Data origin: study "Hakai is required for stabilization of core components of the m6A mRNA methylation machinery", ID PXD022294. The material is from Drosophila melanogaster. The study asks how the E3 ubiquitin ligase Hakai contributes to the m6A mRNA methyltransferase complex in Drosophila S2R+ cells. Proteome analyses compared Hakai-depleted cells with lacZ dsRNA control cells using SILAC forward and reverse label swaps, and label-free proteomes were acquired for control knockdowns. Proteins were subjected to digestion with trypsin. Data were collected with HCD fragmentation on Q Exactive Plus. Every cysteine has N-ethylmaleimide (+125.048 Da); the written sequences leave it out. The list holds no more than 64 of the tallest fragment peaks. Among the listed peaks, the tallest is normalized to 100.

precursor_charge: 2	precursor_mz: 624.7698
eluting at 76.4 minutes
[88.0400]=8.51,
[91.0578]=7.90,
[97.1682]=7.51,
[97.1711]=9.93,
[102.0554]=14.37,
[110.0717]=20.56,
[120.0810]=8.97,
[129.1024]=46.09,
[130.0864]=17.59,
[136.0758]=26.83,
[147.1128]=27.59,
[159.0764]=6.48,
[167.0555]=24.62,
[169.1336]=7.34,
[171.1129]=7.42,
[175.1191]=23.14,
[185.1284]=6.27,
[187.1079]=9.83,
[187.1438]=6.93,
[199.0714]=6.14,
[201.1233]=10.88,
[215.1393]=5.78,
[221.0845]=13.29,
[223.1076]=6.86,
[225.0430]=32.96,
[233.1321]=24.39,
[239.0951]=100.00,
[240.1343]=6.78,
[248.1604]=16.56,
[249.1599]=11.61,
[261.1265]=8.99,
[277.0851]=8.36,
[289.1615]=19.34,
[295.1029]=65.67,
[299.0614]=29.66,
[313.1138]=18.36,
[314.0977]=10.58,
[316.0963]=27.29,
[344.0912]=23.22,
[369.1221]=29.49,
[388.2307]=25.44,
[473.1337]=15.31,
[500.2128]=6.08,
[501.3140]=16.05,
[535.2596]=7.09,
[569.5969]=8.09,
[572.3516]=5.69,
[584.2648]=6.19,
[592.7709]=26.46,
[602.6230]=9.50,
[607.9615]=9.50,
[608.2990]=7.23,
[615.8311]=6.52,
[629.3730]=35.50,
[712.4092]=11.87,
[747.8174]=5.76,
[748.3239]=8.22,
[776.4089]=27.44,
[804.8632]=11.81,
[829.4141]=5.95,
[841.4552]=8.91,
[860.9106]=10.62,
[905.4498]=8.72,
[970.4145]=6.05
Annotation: y1 at 175.1191, y2 at 289.1615, y3 at 388.2307, y4 at 501.3140, y5 at 572.3516, y6 at 629.3730, y7 at 776.4089, y8 at 905.4498, b2 at 344.0912, b3 at 473.1337, y7-CH4SO at 712.4092, y8-CH4SO at 841.4552, a1 at 88.0400, a2 at 316.0963, p-CH4SO^2 at 592.7709, immonium E at 102.0554
Proposed peptide: DCEM[Oxidation]GAIVNR, probability 99%
Modified residues: oxidation on M4; Elemental formula: C49H81N15O19S2; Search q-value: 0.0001; Precursor neutral mass: 1247.525 Da